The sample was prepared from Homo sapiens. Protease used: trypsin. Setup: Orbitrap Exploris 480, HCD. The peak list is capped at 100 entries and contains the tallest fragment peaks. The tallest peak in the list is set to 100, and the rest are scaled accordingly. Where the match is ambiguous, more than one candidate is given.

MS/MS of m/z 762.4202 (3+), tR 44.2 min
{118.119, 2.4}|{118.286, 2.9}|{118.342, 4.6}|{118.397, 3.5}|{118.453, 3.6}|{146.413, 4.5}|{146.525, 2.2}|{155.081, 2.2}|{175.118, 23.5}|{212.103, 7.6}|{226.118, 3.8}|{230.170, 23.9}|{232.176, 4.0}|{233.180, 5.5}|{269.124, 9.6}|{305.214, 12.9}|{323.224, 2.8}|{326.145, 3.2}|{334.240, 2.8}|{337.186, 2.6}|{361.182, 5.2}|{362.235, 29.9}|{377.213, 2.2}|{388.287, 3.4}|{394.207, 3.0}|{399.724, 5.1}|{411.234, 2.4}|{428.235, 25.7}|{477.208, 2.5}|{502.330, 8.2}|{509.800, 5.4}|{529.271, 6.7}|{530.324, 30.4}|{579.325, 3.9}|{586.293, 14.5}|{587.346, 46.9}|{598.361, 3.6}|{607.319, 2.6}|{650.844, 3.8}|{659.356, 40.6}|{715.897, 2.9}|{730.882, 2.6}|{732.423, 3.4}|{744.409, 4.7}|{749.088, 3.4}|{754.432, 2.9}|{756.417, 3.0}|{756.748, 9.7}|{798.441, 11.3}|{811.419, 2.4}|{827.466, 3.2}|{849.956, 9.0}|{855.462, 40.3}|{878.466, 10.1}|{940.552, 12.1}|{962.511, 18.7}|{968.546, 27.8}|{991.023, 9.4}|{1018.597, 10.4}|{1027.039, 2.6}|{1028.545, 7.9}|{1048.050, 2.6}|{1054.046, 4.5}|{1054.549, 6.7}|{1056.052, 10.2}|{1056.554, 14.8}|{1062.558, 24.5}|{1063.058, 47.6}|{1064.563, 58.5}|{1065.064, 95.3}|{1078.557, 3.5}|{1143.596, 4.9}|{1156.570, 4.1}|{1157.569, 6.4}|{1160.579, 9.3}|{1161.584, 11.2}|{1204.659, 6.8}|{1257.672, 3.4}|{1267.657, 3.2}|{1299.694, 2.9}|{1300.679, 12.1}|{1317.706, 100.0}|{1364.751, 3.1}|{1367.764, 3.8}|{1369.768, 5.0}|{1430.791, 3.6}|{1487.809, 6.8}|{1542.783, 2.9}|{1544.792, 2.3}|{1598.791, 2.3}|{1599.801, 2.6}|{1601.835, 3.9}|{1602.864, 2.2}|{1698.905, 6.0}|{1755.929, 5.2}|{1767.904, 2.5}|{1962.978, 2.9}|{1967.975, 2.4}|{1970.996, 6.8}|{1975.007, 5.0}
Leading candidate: [+304.2071]-GPAGPNGIP[+15.9949]GEK[+304.2071]GPAGER [fairly confident, 90%]
Modifications: a TMTpro tag on the N-terminus, oxidation on P9 and a TMTpro tag on K12
Elemental formula: C86[13C]14H163N25[15N]4O31
Theoretical neutral mass: 2284.2421 Da
Precursor mass error: -1.5 ppm
Species: Homo sapiens
Observed mass: 2284.239 Da
Stretches of unproven order: P2-A3, P5-N6, G10-E11, P14-A15, G16-E17
Peaks accounted for: y10 (1317.706); b9-NH3 (1064.563); b4 (587.346); y10++ (659.356); b7 (855.462); b3 (530.324); b1 (362.235); b8 (968.546); y1 (175.118); y17++ (962.511); y6 (586.293); tag ion (305.214); a8 (940.552); y10-NH3 (1300.679); b6 (798.441); y7 (1018.597); y15++ (878.466); parent-NH3+++ (756.748); internal GPN (269.124); y14++ (849.956); a3 (502.330); internal PN (212.103); y12 (1487.809); y9 (1204.659); y5 (529.271); y14 (1698.905); y7++ (509.800); y3 (361.182); y15 (1755.929); y12++ (744.409); y10-NH3++ (650.844); internal PAG (226.118); y11 (1430.791); internal P[+15.9949]GEK[+304.2071] (732.423); internal GPNG (326.145); a7 (827.466); b11 (1267.657); parent-H2O+++ (756.417); y11++ (715.897); y10-H2O (1299.694); a1 (334.240); internal GP (155.081)